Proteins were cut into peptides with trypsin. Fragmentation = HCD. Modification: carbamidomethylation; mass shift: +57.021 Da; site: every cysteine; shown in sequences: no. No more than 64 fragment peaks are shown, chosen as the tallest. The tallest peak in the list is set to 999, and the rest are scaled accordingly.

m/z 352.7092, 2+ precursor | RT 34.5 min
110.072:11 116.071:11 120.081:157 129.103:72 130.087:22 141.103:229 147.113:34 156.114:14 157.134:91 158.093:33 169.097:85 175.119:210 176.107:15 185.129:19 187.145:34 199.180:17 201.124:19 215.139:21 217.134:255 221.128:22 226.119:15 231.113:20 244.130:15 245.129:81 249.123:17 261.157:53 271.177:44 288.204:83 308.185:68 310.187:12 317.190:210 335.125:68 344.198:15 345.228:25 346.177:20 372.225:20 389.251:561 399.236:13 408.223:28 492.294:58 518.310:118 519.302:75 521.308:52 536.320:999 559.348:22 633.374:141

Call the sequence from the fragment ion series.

Precursor: m/z 352.7092; charge: 2+; neutral mass: 703.404 Da.

y series, read from the C-terminus, beginning at water plus a proton (19.018):
y1 175.119: +156.101 = R
y2 288.204: +113.085 = L/I
y3 389.251: +101.047 = T
y4 536.320: +147.069 = F
y5 633.374: +97.054 = P
MH+ - last y ion: 71.04 = A

Calculated mass 703.402 Da; matched peptide APFTLR. Telling L from I takes more than these masses.

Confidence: 99%
Identified fragments: 120.081 (imm. F), 141.103 (a2), 158.093 (y1-NH3), 169.097 (b2), 175.119 (y1), 187.145 (int. TL-CO), 215.139 (int. TL), 217.134 (int. PF-CO), 221.128 (int. FT-CO), 231.113 (int. FT-H2O), 245.129 (int. PF), 249.123 (int. FT), 271.177 (y2-NH3), 288.204 (y2), 308.185 (y5-H2O++), 317.190 (y5++), 344.198 (prec-NH3++), 346.177 (int. PFT), 372.225 (y3-NH3), 389.251 (y3), 518.310 (y4-H2O), 536.320 (y4), 633.374 (y5)